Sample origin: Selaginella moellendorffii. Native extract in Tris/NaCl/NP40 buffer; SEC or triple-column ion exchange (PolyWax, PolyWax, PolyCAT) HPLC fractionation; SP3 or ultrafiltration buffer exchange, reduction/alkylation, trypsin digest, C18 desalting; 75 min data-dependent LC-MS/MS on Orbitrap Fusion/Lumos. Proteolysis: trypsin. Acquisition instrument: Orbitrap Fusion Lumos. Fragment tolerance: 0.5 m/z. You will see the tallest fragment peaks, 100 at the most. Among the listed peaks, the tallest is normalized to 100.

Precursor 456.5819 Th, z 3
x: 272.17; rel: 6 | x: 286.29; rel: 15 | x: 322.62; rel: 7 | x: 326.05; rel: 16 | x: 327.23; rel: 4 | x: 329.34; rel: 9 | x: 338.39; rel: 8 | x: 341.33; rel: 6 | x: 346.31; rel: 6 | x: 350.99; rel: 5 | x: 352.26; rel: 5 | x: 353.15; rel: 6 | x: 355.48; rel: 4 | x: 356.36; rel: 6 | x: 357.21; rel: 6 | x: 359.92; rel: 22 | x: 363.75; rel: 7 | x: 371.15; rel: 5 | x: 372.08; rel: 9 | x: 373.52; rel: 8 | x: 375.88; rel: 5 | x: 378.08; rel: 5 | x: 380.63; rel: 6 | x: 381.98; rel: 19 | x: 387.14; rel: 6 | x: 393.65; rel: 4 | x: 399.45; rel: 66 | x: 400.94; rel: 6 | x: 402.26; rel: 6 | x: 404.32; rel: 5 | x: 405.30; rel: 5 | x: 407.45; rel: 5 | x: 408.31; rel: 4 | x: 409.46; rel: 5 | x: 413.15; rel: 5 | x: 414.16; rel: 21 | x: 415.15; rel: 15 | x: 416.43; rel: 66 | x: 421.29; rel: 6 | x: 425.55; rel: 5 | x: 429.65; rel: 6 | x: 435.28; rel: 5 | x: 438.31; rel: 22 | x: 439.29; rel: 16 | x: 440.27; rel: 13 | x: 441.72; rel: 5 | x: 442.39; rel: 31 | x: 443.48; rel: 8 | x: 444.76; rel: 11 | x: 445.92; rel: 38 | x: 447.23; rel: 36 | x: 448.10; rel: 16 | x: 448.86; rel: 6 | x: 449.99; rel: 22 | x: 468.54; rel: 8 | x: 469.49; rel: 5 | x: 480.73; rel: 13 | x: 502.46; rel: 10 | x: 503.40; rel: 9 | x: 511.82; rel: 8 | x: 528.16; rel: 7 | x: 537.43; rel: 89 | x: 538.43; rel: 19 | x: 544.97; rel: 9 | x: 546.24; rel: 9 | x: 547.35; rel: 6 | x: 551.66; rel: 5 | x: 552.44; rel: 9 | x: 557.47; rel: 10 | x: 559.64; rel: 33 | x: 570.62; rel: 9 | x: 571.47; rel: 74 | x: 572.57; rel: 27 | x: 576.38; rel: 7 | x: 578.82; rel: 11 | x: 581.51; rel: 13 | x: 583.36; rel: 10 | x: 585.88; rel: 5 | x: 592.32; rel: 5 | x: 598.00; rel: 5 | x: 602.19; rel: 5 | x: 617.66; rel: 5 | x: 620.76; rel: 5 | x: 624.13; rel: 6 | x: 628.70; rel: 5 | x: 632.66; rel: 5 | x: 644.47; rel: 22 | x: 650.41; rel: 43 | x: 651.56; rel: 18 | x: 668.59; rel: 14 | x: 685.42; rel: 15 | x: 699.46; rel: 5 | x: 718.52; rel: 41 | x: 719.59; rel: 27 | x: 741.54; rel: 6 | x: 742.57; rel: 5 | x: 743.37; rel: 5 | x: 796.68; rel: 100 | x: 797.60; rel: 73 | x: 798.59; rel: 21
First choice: RATLEFLENFK
Chance of being right: 98%
Molecular formula: C63H98N16O18
Calculated monoisotopic mass: 1366.7245 Da
Precursor error: -0.5 ppm
Share of listed intensity explained: 36%
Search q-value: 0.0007
Stretches of unproven order: R1-T3, E8-K11
Fragment ions:
* 537.43 = y4
* 650.41 = y5
* 326.05 = y5^2
* 399.45 = y6^2
* 329.34 = b3
* 442.39 = b4
* 571.47 = b5
* 286.29 = b5^2
* 718.52 = b6
* 359.92 = b6^2
* 416.43 = b7^2
* 443.48 = b4+i
* 538.43 = y4+i
* 572.57 = b5+i
* 651.56 = y5+i